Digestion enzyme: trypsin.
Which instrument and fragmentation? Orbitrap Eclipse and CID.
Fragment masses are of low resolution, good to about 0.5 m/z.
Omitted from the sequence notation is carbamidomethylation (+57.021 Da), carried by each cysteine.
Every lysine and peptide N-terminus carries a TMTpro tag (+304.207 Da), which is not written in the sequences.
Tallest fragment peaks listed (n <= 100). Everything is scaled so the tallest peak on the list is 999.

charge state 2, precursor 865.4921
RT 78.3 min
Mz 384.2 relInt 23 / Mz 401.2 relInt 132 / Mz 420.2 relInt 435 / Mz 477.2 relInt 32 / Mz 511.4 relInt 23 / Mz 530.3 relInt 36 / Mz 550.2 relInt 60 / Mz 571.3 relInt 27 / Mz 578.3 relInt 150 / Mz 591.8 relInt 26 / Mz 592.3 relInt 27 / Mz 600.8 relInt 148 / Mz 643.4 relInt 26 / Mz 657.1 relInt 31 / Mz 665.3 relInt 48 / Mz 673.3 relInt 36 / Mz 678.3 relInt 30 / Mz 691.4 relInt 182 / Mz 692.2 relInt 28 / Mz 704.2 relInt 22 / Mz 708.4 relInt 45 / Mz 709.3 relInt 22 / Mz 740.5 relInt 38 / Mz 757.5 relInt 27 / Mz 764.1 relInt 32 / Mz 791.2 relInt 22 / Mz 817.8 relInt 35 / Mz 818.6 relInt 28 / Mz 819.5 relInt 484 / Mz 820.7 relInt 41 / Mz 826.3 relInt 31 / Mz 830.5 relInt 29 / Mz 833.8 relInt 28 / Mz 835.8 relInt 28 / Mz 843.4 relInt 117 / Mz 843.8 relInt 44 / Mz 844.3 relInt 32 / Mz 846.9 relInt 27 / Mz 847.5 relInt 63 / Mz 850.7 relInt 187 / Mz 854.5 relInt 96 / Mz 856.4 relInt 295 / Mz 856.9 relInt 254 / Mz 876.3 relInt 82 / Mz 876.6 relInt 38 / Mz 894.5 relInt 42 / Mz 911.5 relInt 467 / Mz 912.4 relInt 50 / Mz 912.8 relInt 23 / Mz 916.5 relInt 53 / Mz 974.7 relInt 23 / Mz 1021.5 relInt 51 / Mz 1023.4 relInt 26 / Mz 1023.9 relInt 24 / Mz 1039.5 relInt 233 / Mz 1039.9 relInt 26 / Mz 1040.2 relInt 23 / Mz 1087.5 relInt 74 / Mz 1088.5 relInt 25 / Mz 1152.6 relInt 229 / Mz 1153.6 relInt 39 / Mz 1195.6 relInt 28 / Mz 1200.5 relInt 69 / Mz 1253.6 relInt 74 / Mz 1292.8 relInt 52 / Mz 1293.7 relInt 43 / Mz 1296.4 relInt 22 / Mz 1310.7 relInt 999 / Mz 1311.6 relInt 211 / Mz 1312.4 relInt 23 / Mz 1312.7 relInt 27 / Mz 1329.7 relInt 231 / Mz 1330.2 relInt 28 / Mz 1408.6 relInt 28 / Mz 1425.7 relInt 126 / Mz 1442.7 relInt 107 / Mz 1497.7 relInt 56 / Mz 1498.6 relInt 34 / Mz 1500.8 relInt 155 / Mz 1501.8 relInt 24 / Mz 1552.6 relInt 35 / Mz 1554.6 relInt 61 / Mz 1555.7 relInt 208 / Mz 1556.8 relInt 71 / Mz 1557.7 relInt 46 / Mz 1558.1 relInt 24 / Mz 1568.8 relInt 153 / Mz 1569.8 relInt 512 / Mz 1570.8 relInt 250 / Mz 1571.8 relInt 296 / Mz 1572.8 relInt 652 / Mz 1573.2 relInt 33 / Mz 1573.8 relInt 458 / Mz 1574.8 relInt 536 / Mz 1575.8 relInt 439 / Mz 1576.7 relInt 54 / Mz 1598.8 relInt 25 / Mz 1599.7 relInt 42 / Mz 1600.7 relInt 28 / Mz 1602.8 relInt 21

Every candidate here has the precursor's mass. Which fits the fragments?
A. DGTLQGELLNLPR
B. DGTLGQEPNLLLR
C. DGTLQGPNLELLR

C
Matched b and y ion counts: 13 for A, 14 for B and 21 for C.

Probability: 99%
Peaks accounted for:
  1310.7 y12
  819.5 b5
  911.5 y8
  420.2 b1
  856.4 p-H2O++
  1039.5 y9
  1329.7 b10
  1152.6 y10
  1555.7 b12
  691.4 b4
  578.3 b3
  401.2 y3
  1425.7 b11-NH3
  1442.7 b11
  854.5 y7
  1087.5 b8
  1556.8 b12 isotope
  550.2 a3
  1292.8 y12-H2O
  1021.5 y9-H2O
  912.4 y8 isotope
  894.5 y8-NH3
  1153.6 y10 isotope
  876.6 b6
  740.5 y6-NH3
  530.3 y4
  673.3 b4-H2O
  477.2 b2
  692.2 b4 isotope
  757.5 y6
  643.4 y5
  1088.5 b8 isotope